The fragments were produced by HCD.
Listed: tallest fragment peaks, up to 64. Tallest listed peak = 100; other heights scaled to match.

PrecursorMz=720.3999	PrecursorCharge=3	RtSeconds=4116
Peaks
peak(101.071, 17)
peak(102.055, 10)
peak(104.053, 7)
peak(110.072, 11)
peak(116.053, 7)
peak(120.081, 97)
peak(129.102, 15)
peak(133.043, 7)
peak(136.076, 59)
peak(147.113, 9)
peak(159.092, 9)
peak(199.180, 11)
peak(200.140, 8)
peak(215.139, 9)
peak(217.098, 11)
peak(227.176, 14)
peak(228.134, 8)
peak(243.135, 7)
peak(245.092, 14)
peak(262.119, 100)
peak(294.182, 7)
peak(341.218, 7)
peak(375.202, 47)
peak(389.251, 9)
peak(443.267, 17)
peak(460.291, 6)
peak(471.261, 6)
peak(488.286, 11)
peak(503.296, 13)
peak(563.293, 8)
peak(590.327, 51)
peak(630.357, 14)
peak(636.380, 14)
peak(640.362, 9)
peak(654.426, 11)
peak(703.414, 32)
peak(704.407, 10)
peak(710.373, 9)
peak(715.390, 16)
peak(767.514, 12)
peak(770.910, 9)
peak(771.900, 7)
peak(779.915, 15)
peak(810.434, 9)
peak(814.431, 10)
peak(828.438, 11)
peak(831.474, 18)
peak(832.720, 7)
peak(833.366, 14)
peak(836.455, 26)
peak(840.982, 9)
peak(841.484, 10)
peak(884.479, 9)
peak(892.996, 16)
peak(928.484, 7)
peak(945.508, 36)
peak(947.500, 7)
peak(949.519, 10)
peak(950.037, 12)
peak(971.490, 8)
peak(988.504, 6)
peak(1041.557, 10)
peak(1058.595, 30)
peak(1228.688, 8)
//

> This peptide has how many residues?
Length: 19 residues.

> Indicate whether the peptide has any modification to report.
Modifications to report: none.

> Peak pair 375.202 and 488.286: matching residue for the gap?
The distance between the peaks is 113.084, which fits the residue mass of leucine or isoleucine (L/I), 113.084.

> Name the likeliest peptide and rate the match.
FNLLLENSGILNQISNKKN (confidence 99%)

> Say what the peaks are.
101.071 is imm(Q), 102.055 is imm(E), 120.081 is imm(F), 199.180 is int. LL-CO, 200.140 is int. NL-CO, 215.139 is int. LE-CO, 227.176 is int. LL, 228.134 is int. NL, 243.135 is int. LE, 245.092 is b(2)-NH3, 262.119 is b(2), 341.218 is int. NLL, 375.202 is b(3), 389.251 is y(3), 460.291 is a(4), 471.261 is b(4)-NH3, 488.286 is b(4), 503.296 is y(4), 590.327 is y(5), 703.414 is y(6), 715.390 is y(13)^2, 770.910 is y(14)-H2O^2, 779.915 is y(14)^2, 814.431 is y(7)-NH3, 831.474 is y(7), 836.455 is y(15)^2, 884.479 is y(16)-NH3^2, 892.996 is y(16)^2, 928.484 is y(8)-NH3, 945.508 is y(8), 971.490 is b(9)-NH3, 988.504 is b(9), 1041.557 is y(9)-NH3, 1058.595 is y(9), 1228.688 is y(11)

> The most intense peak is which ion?
The peak at m/z 262.119 is the ion b(2), which here means the first 2 residues (FN), charge 1+.

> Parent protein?
Uncharacterized protein C5orf34 (C5orf34, Q96MH7), residues 572 to 590.

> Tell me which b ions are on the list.
b2, b3, b4 and b9.

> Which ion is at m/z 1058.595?
The signal at m/z 1058.595 is annotated y(9): the last 9 residues (LNQISNKKN), charge 1+.